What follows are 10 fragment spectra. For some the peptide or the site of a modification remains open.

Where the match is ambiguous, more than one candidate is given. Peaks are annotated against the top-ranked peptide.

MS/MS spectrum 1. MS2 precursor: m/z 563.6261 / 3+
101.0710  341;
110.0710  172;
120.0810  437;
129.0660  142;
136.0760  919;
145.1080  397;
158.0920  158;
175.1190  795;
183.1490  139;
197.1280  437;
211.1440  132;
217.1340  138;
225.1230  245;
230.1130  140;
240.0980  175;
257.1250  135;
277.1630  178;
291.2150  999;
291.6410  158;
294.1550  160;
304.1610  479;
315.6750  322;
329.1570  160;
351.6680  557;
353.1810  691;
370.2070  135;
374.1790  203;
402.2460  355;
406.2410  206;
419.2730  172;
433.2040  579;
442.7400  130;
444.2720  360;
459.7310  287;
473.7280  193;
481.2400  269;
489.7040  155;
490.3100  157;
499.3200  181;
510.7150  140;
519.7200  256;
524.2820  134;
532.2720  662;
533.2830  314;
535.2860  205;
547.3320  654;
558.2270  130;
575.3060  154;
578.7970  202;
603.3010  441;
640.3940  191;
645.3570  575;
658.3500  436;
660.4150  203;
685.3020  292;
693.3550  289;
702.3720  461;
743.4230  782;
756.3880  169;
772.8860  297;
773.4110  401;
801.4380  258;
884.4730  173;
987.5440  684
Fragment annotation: 175.1190 -> y(1) +R, 533.2830 -> y(4) +LMN, 743.4230 -> y(6) +PL, 987.5440 -> y(8) +PF, 658.3500 -> y(11)²⁺ +GRD, 374.1790 -> b(2) +(itraq4)-NN(deam), 294.1550 -> b(4)²⁺ +GR, 351.6680 -> b(5)²⁺ +D, 473.7280 -> b(7)²⁺ +PF, 578.7970 -> b(9)²⁺ +PL, 158.0920 -> y(1)-NH3, 685.3020 -> b(5)-NH3, 329.1570 -> int. N(deam)GR, 120.0810 -> imm F, 145.1080 -> whole tag
Best match: (itraq4)-NN(deam)GRDPFPLLMNR
P(correct): 98%
Mods: an iTRAQ 4-plex tag on the N-terminus and deamidation on N2
Molecular formula: C70[13C]3H117N22[15N]O21S
Precursor mass error: -1.3 ppm
Backbone bonds with an ion: 6 of 12
Organism: Mus musculus
Observed mass: 1687.856 Da

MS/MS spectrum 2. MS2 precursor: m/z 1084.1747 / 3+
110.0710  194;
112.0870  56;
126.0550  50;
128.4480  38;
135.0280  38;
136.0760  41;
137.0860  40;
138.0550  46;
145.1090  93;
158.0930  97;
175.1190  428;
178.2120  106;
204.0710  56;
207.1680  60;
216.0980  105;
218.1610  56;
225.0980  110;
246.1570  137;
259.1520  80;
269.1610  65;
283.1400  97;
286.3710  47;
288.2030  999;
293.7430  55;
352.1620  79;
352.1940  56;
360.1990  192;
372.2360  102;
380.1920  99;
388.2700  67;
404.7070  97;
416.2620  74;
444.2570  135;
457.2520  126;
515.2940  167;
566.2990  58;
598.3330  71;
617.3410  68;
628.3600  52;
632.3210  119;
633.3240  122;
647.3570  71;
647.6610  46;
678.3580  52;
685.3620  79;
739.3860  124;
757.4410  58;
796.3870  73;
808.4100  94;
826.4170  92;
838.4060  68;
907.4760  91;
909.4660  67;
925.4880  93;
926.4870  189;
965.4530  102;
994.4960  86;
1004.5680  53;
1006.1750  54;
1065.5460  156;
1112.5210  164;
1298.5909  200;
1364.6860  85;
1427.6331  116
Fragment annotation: 175.1190 -> y(1) +R, 288.2030 -> y(2) +L, 647.3570 -> y(5) +LMD, 965.4530 -> y(8) +GC(cam)T, 1112.5210 -> y(9) +F, 1298.5909 -> y(11) +GE, 1427.6331 -> y(12) +E, 246.1570 -> b(1) +(itraq4)-T, 360.1990 -> b(2) +N, 457.2520 -> b(3) +P, 739.3860 -> b(6) +PGQ, 826.4170 -> b(7) +S, 925.4880 -> b(8) +V, 158.0930 -> y(1)-NH3, 808.4100 -> b(7)-H2O, 907.4760 -> b(8)-H2O, 1065.5460 -> b(10)-H2O, 218.1610 -> a(1), 216.0980 -> int. QS, 225.0980 -> int. SH, 283.1400 -> int. PGQ, 380.1920 -> int. PPGQ, 110.0710 -> imm H, 112.0870 -> imm R-NH3, 145.1090 -> whole tag, 926.4870 -> b(8) 13C
Best match: (itraq4)-TNPPGQSVSANTVAESHEGEFGC(cam)TLMDLR as its M+2 isotope
P(correct): 85%
Mods: an iTRAQ 4-plex tag on the N-terminus and carbamidomethylation on C23
Molecular formula: C132[13C]3H214N39[15N]O49S2
Backbone bonds with an ion: 13 of 28
Organism: Mus musculus
Observed mass: 3249.502 Da (M+2 peak)

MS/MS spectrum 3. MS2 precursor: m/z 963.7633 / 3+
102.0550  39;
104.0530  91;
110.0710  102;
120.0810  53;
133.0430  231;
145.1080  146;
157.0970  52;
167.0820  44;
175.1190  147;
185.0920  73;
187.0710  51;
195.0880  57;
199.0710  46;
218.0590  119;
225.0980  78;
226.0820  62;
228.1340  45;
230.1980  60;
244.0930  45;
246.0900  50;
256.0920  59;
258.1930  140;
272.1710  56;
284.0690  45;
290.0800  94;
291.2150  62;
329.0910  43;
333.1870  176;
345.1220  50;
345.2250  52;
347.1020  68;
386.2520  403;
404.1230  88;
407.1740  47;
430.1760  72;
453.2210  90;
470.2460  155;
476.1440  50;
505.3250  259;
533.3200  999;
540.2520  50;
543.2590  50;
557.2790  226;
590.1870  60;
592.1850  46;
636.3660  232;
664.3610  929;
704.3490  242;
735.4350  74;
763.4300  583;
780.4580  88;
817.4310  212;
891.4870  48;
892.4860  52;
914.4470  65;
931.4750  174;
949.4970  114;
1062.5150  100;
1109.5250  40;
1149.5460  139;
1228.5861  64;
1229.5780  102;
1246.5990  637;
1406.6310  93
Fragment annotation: 175.1190 -> y(1) +R, 333.1870 -> y(3) +GT, 470.2460 -> y(4) +H, 557.2790 -> y(5) +S, 704.3490 -> y(6) +F, 817.4310 -> y(7) +L, 931.4750 -> y(8) +N, 1062.5150 -> y(9) +M, 1149.5460 -> y(10) +S, 1246.5990 -> y(11) +P, 1406.6310 -> y(12) +C(cam), 258.1930 -> b(1) +(itraq4)-L, 386.2520 -> b(2) +Q, 533.3200 -> b(3) +F, 664.3610 -> b(4) +M, 763.4300 -> b(5) +V, 949.4970 -> b(7) +Q(deam)G, 1109.5250 -> b(8) +C(cam), 453.2210 -> y(4)-NH3, 540.2520 -> y(5)-NH3, 914.4470 -> y(8)-NH3, 1228.5861 -> y(11)-H2O, 1229.5780 -> y(11)-NH3, 230.1980 -> a(1), 505.3250 -> a(3), 636.3660 -> a(4), 735.4350 -> a(5), 157.0970 -> int. PS-CO, 167.0820 -> int. PS-H2O, 185.0920 -> int. PS, 187.0710 -> int. Q(deam)G, 195.0880 -> int. HG, 218.0590 -> int. GC(cam), 225.0980 -> int. SH, 226.0820 -> int. EN-H2O, 228.1340 -> int. NL, 244.0930 -> int. EN, 246.0900 -> int. NM, 290.0800 -> int. C(cam)E, 345.1220 -> int. C(cam)PS, 347.1020 -> int. Q(deam)GC(cam), 404.1230 -> int. C(cam)EN, 407.1740 -> int. QFM, 430.1760 -> int. PSMN, 476.1440 -> int. Q(deam)GC(cam)E, 543.2590 -> int. PSMNL, 102.0550 -> imm E, 104.0530 -> imm M, 110.0710 -> imm H, 120.0810 -> imm F, 133.0430 -> imm C(cam), 145.1080 -> whole tag
Best match: (itraq4)-LQFMVQ(deam)GC(cam)ENMC(cam)PSMNLFSHGTR
P(correct): 75%
Runners-up: (itraq4)-LQFMVQGC(cam)EN(deam)MC(cam)PSMNLFSHGTR [15%]
The doubt is over which residue is modified.
Organism: Mus musculus
Observed mass: 2888.268 Da

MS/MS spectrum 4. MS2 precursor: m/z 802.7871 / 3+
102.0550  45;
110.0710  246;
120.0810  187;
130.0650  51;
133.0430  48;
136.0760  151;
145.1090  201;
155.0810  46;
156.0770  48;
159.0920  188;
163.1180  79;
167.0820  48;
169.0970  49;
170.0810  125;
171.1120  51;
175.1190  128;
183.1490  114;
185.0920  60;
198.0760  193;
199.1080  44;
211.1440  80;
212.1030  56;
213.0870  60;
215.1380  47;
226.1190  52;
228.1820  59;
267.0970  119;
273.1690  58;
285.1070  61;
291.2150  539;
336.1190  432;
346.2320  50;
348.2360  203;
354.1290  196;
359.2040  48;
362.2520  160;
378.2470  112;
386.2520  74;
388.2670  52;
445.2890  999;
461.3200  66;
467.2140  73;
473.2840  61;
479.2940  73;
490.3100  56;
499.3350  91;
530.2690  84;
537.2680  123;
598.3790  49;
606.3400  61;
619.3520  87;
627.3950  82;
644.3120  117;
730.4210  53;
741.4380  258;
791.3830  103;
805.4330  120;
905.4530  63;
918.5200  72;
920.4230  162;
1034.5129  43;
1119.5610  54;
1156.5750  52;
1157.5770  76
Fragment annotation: 291.2150 -> y(1) +K(itraq4), 362.2520 -> y(2) +A, 490.3100 -> y(3) +Q, 619.3520 -> y(4) +E, 805.4330 -> y(5) +W, 918.5200 -> y(6) +I, 273.1690 -> b(1) +(itraq4)-Q, 386.2520 -> b(2) +L, 499.3350 -> b(3) +L, 627.3950 -> b(4) +Q, 741.4380 -> b(5) +N, 473.2840 -> y(3)-NH3, 226.1190 -> int. PAG, 537.2680 -> int. PPAGVD, 102.0550 -> imm E, 159.0920 -> imm W, 145.1090 -> whole tag
Best match: (itraq4)-QLLQNPPAGVDPIIWEQAK(itraq4) as its M+1 isotope
P(correct): 99%
Mods: an iTRAQ 4-plex tag on the N-terminus and an iTRAQ 4-plex tag on K19
Molecular formula: C105[13C]6H177N27[15N]2O30
Backbone bonds with an ion: 11 of 18
Organism: Mus musculus
Observed mass: 2405.339 Da (M+1 peak)

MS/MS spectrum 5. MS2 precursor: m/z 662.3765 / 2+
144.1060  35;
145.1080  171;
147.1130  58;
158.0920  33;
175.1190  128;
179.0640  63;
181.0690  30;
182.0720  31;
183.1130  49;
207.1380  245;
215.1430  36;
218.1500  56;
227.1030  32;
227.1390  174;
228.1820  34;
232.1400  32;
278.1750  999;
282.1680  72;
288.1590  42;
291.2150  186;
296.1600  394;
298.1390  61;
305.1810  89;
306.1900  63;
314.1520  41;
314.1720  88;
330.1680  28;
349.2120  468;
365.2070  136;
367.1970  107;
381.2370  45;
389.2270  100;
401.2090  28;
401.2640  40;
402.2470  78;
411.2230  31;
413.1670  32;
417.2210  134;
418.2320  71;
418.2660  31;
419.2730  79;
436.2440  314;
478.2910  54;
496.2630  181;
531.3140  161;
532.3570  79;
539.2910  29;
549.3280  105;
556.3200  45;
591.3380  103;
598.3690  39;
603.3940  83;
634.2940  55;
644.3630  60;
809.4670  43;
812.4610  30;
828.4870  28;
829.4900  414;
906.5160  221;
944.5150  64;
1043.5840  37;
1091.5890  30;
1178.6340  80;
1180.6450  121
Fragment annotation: 175.1190 -> y(1) +R, 402.2470 -> y(4) +AGV, 556.3200 -> y(6) +GP, 809.4670 -> y(9) +GPV, 906.5160 -> y(10) +P, 1091.5890 -> y(12) +GQ, 232.1400 -> b(1) +(itraq4)-S, 417.2210 -> b(3) +GQ, 158.0920 -> y(1)-NH3, 539.2910 -> y(6)-NH3, 496.2630 -> b(4)-H2O, 389.2270 -> a(3), 145.1080 -> whole tag
Best match: (itraq4)-SGQPGPVGPAGVR as its M+1 isotope
P(correct): 55%
Observed mass: 1322.738 Da (M+1 peak)

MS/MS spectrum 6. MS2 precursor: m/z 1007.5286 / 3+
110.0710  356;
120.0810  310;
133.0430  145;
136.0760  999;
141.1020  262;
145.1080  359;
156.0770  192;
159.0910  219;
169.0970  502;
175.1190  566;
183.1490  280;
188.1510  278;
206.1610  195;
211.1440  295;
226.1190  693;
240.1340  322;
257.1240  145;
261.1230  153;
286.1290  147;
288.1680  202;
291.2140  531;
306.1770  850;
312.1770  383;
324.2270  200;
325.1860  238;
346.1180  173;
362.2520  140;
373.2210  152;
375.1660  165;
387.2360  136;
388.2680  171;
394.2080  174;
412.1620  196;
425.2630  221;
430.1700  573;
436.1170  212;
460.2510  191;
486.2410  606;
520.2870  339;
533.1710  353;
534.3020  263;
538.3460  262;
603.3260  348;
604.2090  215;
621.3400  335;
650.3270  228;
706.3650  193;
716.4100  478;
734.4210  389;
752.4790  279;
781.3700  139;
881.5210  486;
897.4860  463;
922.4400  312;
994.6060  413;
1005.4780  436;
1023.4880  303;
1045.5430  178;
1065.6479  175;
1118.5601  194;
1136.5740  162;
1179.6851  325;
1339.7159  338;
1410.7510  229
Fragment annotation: 175.1190 -> y(1) +R, 312.1770 -> y(2) +H, 425.2630 -> y(3) +I, 538.3460 -> y(4) +L, 752.4790 -> y(6) +TL, 881.5210 -> y(7) +E, 994.6060 -> y(8) +L, 1065.6479 -> y(9) +A, 1179.6851 -> y(10) +N, 1339.7159 -> y(11) +C(cam), 1410.7510 -> y(12) +A, 240.1340 -> int. PAA, 346.1180 -> int. AC(cam)N, 110.0710 -> imm H, 133.0430 -> imm C(cam), 136.0760 -> imm Y, 145.1080 -> whole tag
Best match: (itraq4)-LVRDSK(itraq4)C(cam)EYPAAC(cam)NALETLLIHR as its M+3 isotope
P(correct): 90%
Mods: an iTRAQ 4-plex tag on the N-terminus, an iTRAQ 4-plex tag on K6, carbamidomethylation on C7 and carbamidomethylation on C13
Molecular formula: C125[13C]6H217N37[15N]2O38S2
Backbone bonds with an ion: 11 of 22
Organism: Mus musculus
Observed mass: 3019.564 Da (M+3 peak)

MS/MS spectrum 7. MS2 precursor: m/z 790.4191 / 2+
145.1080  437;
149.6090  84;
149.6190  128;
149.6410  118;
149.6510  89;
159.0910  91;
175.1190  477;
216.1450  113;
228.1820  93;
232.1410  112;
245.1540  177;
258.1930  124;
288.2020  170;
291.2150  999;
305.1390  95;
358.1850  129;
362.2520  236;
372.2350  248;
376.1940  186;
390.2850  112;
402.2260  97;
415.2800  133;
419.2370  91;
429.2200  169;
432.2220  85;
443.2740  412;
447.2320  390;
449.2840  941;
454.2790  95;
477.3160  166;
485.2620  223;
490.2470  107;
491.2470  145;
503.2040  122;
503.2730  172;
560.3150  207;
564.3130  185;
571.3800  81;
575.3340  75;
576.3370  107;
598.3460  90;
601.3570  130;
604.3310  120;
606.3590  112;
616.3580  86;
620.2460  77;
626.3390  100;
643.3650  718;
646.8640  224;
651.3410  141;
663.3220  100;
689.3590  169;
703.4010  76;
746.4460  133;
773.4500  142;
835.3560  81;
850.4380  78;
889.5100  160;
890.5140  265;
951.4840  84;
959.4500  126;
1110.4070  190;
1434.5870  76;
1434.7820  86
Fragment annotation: 291.2150 -> y(1) +K(itraq4), 362.2520 -> y(2) +A, 449.2840 -> y(3) +S, 564.3130 -> y(4) +N(deam), 651.3410 -> y(5) +S, 850.4380 -> y(7) +AQ, 951.4840 -> y(8) +T, 258.1930 -> b(1) +(itraq4)-I, 372.2350 -> b(2) +N, 443.2740 -> b(3) +A, 415.2800 -> a(3), 159.0910 -> imm W, 145.1080 -> whole tag
Best match: (itraq4)-INAWTAQSN(deam)SAK(itraq4)
P(correct): 99%
Mods: an iTRAQ 4-plex tag on the N-terminus, deamidation on N9 and an iTRAQ 4-plex tag on K12
Molecular formula: C63[13C]6H110N18[15N]2O22
Precursor mass error: -0.6 ppm
Backbone bonds with an ion: 10 of 11
Organism: Mus musculus
Observed mass: 1578.824 Da

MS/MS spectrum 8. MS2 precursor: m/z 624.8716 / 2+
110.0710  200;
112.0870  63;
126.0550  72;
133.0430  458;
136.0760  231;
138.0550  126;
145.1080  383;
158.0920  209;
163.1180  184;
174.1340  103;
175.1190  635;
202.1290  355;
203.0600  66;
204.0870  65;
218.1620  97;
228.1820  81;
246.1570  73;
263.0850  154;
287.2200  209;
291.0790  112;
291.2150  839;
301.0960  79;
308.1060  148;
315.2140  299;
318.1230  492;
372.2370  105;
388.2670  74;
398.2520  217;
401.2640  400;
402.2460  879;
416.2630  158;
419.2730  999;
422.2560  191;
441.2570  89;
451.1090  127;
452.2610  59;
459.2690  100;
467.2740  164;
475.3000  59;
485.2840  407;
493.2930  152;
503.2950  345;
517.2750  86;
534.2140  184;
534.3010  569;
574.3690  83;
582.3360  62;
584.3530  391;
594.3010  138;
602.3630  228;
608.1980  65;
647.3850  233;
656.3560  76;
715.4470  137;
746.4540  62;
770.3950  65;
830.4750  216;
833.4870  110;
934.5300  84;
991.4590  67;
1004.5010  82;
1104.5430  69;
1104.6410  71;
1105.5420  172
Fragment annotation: 291.2150 -> y(1) +K(itraq4), 419.2730 -> y(2) +Q, 534.3010 -> y(3) +N(deam), 647.3850 -> y(4) +I, 746.4540 -> y(5) +V, 833.4870 -> y(6) +S, 934.5300 -> y(7) +T, 202.1290 -> b(1) +(itraq4)-G, 315.2140 -> b(2) +L, 416.2630 -> b(3) +T, 503.2950 -> b(4) +S, 602.3630 -> b(5) +V, 715.4470 -> b(6) +I, 830.4750 -> b(7) +N(deam), 401.2640 -> y(2)-H2O, 402.2460 -> y(2)-NH3, 517.2750 -> y(3)-NH3, 398.2520 -> b(3)-H2O, 485.2840 -> b(4)-H2O, 584.3530 -> b(5)-H2O, 174.1340 -> a(1), 287.2200 -> a(2), 388.2670 -> a(3), 475.3000 -> a(4), 574.3690 -> a(5), 145.1080 -> whole tag
Best match: (itraq4)-GLTSVIN(deam)QK(itraq4)
P(correct): 99%
Mods: an iTRAQ 4-plex tag on the N-terminus, deamidation on N7 and an iTRAQ 4-plex tag on K9
Molecular formula: C49[13C]6H97N13[15N]2O17
Precursor mass error: -3.4 ppm
Backbone bonds with an ion: 8 of 8
Organism: Mus musculus
Observed mass: 1247.729 Da

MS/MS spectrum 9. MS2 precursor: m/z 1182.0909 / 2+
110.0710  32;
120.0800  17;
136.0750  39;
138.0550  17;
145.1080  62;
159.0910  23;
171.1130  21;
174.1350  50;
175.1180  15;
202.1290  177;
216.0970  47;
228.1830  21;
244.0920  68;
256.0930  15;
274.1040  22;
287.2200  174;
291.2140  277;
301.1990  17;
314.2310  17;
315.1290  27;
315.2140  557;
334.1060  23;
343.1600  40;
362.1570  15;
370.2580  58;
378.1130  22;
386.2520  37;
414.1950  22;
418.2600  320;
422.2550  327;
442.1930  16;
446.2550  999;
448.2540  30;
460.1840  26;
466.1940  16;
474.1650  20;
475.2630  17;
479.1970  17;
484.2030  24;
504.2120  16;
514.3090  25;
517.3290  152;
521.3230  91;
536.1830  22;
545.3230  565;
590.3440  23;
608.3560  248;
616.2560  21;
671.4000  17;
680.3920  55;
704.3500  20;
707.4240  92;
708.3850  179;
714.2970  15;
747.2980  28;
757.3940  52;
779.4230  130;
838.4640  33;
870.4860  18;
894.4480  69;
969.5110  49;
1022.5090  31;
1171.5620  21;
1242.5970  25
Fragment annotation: 291.2140 -> y(1) +K(itraq4), 422.2550 -> y(2) +M, 521.3230 -> y(3) +V, 608.3560 -> y(4) +S, 707.4240 -> y(5) +V, 838.4640 -> y(6) +M, 969.5110 -> y(7) +M, 1171.5620 -> y(9) +SD, 1242.5970 -> y(10) +A, 202.1290 -> b(1) +(itraq4)-G, 315.2140 -> b(2) +L, 446.2550 -> b(3) +M, 545.3230 -> b(4) +V, 708.3850 -> b(5) +Y, 779.4230 -> b(6) +A, 894.4480 -> b(7) +N(deam), 1022.5090 -> b(8) +Q, 590.3440 -> y(4)-H2O, 174.1350 -> a(1), 287.2200 -> a(2), 418.2600 -> a(3), 517.3290 -> a(4), 680.3920 -> a(5), 171.1130 -> int. VA, 216.0970 -> int. N(deam)Q-CO, 244.0920 -> int. N(deam)Q, 256.0930 -> int. ASD-H2O, 274.1040 -> int. ASD, 315.1290 -> int. AN(deam)Q, 334.1060 -> int. SDM, 343.1600 -> int. N(deam)QV, 362.1570 -> int. MMV, 378.1130 -> int. DMM, 414.1950 -> int. AN(deam)QV, 136.0750 -> imm Y, 145.1080 -> whole tag
Best match: (itraq4)-GLMVYAN(deam)QVASDMMVSVMK(itraq4)
P(correct): 90%
Mods: an iTRAQ 4-plex tag on the N-terminus, deamidation on N7 and an iTRAQ 4-plex tag on K19
Molecular formula: C96[13C]6H171N23[15N]2O30S4
Precursor mass error: +1.0 ppm
Backbone bonds with an ion: 17 of 18
Observed mass: 2362.167 Da

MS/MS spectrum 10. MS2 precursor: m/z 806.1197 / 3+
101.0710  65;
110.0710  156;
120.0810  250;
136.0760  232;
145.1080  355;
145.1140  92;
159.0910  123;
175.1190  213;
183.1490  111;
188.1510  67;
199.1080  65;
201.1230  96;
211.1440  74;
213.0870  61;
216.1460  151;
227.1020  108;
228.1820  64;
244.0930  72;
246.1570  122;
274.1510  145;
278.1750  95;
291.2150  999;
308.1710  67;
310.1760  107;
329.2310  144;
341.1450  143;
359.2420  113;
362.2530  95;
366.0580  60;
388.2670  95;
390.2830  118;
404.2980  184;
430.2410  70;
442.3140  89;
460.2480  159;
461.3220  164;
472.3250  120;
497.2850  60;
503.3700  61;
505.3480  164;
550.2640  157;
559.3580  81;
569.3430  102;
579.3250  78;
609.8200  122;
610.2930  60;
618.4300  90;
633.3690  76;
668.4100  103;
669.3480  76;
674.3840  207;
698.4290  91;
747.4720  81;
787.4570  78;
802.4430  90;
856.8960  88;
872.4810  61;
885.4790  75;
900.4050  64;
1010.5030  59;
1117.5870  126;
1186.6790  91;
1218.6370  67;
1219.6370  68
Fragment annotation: 291.2150 -> y(1) +K(itraq4), 404.2980 -> y(2) +L, 505.3480 -> y(3) +T, 618.4300 -> y(4) +I, 747.4720 -> y(5) +E, 1186.6790 -> y(9), 246.1570 -> b(1) +(itraq4)-T, 359.2420 -> b(2) +I, 472.3250 -> b(3) +L, 559.3580 -> b(4) +S, 674.3840 -> b(5) +N(deam), 802.4430 -> b(6) +Q, 1117.5870 -> b(9) +TVD, 885.4790 -> b(7)-H2O, 341.1450 -> int. PEN, 101.0710 -> imm Q, 145.1080 -> whole tag
Best match: (itraq4)-TILSN(deam)QTVDIPENVEITLK(itraq4)
P(correct): 99%
Mods: an iTRAQ 4-plex tag on the N-terminus, deamidation on N5 and an iTRAQ 4-plex tag on K19
Molecular formula: C101[13C]6H182N24[15N]2O36
Precursor mass error: +0.9 ppm
Backbone bonds with an ion: 13 of 18
Observed mass: 2415.337 Da

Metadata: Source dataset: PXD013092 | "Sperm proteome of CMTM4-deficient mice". Sample species: Mus musculus. The sample: material: sperm; itraq mix: Cmtm4 knockout and wild type. Proteolytic enzyme: trypsin. Acquired on Q Exactive.